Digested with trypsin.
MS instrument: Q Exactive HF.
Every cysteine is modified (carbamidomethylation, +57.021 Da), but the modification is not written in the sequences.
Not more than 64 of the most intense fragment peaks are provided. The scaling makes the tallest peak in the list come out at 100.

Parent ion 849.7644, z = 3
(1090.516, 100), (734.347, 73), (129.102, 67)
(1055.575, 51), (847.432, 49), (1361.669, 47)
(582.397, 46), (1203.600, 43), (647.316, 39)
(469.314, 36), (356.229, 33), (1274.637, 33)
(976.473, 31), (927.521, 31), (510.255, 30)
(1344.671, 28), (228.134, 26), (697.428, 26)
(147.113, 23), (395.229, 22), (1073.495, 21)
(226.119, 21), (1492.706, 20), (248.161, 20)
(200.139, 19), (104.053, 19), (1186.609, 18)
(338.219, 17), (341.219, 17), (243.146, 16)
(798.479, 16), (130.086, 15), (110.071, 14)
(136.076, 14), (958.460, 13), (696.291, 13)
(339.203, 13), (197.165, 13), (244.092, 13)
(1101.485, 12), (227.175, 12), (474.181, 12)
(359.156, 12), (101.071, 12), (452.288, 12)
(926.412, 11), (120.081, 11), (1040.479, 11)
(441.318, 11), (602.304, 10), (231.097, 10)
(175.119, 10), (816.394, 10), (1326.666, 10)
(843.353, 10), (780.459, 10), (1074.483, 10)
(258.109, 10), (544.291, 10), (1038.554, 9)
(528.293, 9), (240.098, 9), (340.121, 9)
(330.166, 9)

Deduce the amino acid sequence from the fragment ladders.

Since the precursor at m/z 849.7644 has charge 3+, its neutral mass is 2546.271 Da.

In the y series, reading runs from the C-terminus and begins at water plus a proton (19.018):
y1 147.113: +128.095 = K
y2 248.161: +101.048 = T
y3 395.229: +147.068 = F
y4 510.255: +115.026 = D
y5 647.316: +137.061 = H
y6 734.347: +87.031 = S
y7 847.432: +113.085 = L/I
y8 976.473: +129.041 = E
y9 1090.516: +114.043 = N
y10 1203.600: +113.084 = L/I
y11 1274.637: +71.037 = A
y12 1361.669: +87.032 = S
y13 1492.706: +131.037 = M
Taking the last y ion from MH+ leaves 1054.57 = a gap, not read here

b ions in order from the N-terminus, measured from a proton (1.007):
b2 243.146: +242.139 = a gap, perhaps E + L/I, or K + N
b3 356.229: +113.083 = L/I
b4 469.314: +113.085 = L/I
b5 582.397: +113.083 = L/I
b6 697.428: +115.031 = D
b7 798.479: +101.051 = T
b8 927.521: +129.042 = E
b9 1055.575: +128.054 = Q
b10 1186.609: +131.034 = M

Result: <242.139>LLLDTEQMSALNELSHDFTK, incomplete where a mass is shown. Mass does not tell L from I, so L stands for either.

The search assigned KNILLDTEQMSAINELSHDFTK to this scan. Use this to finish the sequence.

Gap 242.139 -> KN (242.138)
Calculated mass 2546.269 Da; observed 2546.271 Da.

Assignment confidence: 0.99
Assignments: 1090.516 [y9]; 734.347 [y6]; 129.102 [y1-H2O]; 1055.575 [b9]; 847.432 [y7]; 1361.669 [y12]; 582.397 [b5]; 1203.600 [y10]; 647.316 [y5]; 469.314 [b4]; 356.229 [b3]; 1274.637 [y11]; 976.473 [y8]; 927.521 [b8]; 510.255 [y4]; 228.134 [int(NI)]; 697.428 [b6]; 147.113 [y1]; 395.229 [y3]; 1073.495 [y9-NH3]; 226.119 [b2-NH3]; 1492.706 [y13]; 248.161 [y2]; 200.139 [int(NI-CO)]; 104.053 [imm. M]; 1186.609 [b10]; 338.219 [b3-H2O]; 341.219 [int(NIL)]; 243.146 [b2]; 798.479 [b7]; 130.086 [y1-NH3]; 110.071 [imm. H]; 958.460 [y8-H2O]; 339.203 [b3-NH3]; 244.092 [int(NE)]; 227.175 [int(IL)]; 474.181 [int(DTEQ)]; 359.156 [int(TEQ)]; 101.071 [imm. Q]; 452.288 [b4-NH3]; 120.081 [imm. F]; 441.318 [a4]; 602.304 [y10++]; 231.097 [int(TE)]; 1326.666 [b12-H2O]; 780.459 [b7-H2O]; 258.109 [int(EQ)]; 1038.554 [b9-NH3]; 528.293 [b9++]; 240.098 [int(EQ-H2O)]; 330.166 [int(LDT)]